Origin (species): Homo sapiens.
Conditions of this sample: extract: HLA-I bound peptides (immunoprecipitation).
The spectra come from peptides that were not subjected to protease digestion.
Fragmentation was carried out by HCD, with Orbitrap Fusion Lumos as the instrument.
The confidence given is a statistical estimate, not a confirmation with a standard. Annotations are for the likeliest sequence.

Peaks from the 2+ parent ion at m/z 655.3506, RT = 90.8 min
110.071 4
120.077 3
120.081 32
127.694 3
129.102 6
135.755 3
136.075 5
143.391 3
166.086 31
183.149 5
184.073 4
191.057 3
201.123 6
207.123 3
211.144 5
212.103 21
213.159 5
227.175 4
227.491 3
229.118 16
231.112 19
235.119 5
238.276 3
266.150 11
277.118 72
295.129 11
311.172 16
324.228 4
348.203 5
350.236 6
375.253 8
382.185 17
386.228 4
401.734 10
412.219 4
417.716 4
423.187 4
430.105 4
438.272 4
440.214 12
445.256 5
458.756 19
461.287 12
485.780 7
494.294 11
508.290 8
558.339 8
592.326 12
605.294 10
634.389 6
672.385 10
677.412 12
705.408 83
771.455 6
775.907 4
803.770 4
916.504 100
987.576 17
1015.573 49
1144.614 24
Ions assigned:
- 110.071: immonium H
- 120.081: immonium F
- 166.086: y1+
- 183.149: int(PL-CO)
- 201.123: int(VE-CO)
- 207.123: int(PH-CO)
- 211.144: int(PL)
- 212.103: int(PN)
- 227.175: int(LL)
- 229.118: int(VE)
- 235.119: int(PH)
- 277.118: y2-H2O+
- 295.129: y2+
- 311.172: int(PNV)
- 324.228: int(PLL)
- 348.203: int(HPL)
- 382.185: b3+
- 401.734: b7++
- 438.272: int(LLPN)
- 440.214: int(PNVE)
- 445.256: int(PHPL)
- 458.756: b8++
- 461.287: int(HPLL)
- 508.290: b9++
- 558.339: int(PHPLL)
- 592.326: b5+
- 605.294: y5+
- 634.389: int(PLLPNV)
- 677.412: a6+
- 705.408: b6+
- 916.504: b8+
- 987.576: a9+
- 1015.573: b9+
- 1144.614: b10+
First choice: FPHPLLPNVEF
Certainty: 0.99
PTMs: none
Elemental formula: C65H92N14O15
Theoretical neutral mass: 1308.6867 Da
Mass error: -0.0 ppm
Matched intensity: 82%
Protein's organism: Homo sapiens